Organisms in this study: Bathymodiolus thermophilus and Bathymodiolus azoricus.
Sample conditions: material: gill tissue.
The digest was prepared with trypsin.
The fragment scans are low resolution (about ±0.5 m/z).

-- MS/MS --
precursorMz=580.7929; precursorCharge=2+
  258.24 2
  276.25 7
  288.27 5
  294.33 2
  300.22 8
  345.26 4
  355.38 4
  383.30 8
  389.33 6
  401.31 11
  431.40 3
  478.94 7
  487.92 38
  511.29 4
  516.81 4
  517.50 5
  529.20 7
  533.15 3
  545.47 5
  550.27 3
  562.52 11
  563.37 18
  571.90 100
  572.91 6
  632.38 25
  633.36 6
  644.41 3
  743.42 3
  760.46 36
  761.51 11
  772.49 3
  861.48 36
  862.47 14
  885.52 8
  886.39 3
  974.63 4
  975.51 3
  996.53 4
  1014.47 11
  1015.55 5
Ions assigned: {"y2-H2O": 258.24, "y2": 276.25, "b3": 300.22, "b4-H2O": 383.30, "y3": 389.33, "b4": 401.31, "y7++": 431.40, "y8++": 487.92, "b5-H2O": 511.29, "y4": 517.50, "b5": 529.20, "y9++": 545.47, "parent-H2O++": 571.90, "y5": 632.38, "y5 13C": 633.36, "b6": 644.41, "y6-NH3": 743.42, "y6": 760.46, "y6 13C": 761.51, "b7": 772.49, "y7": 861.48, "y7 13C": 862.47, "b8": 885.52, "b8 13C": 886.39, "y8": 974.63, "y8 13C": 975.51, "b9-H2O": 996.53, "b9": 1014.47, "b9 13C": 1015.55}
Peptide call: ADLTQDQIEK [0.99]
PTMs: none
Molecular formula: C48H81N13O20
Monoisotopic mass: 1159.5721 Da
Mass error: -0.7 ppm
Explained intensity: 85%
Cleavages seen: 9 of 9
Precursor neutral mass: 1159.571 Da
Order taken from the database: none